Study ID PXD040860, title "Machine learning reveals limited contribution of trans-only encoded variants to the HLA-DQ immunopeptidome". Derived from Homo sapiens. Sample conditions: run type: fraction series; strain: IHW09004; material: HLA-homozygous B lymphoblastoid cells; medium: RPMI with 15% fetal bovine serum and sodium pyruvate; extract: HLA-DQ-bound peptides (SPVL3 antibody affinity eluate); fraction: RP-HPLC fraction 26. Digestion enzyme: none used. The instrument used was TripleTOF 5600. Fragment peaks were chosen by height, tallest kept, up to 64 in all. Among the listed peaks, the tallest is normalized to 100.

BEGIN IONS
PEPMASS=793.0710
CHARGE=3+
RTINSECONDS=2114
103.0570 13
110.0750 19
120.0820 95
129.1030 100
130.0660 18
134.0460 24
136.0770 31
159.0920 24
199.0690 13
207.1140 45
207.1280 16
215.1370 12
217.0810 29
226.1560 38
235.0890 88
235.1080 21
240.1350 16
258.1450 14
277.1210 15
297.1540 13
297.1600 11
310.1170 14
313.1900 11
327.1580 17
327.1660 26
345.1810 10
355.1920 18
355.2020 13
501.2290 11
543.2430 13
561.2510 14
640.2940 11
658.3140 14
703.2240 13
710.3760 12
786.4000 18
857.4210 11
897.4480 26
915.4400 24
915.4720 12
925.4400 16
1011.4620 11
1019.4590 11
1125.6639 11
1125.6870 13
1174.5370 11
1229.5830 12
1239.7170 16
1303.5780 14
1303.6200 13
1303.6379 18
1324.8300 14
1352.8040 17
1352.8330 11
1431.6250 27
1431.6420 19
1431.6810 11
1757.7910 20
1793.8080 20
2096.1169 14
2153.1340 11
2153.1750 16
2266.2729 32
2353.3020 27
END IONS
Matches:
1. KEPQTQGESTSLSLALSLGQSTD, uncertain, 60%
2. none of these, uncertain, 40%
Marked peaks: 134.0460 (y1), 217.0810 (y2-H2O), 235.0890 (y2), 240.1350 (b2-H2O), 258.1450 (b2), 355.2020 (b3), 1793.8080 (y18)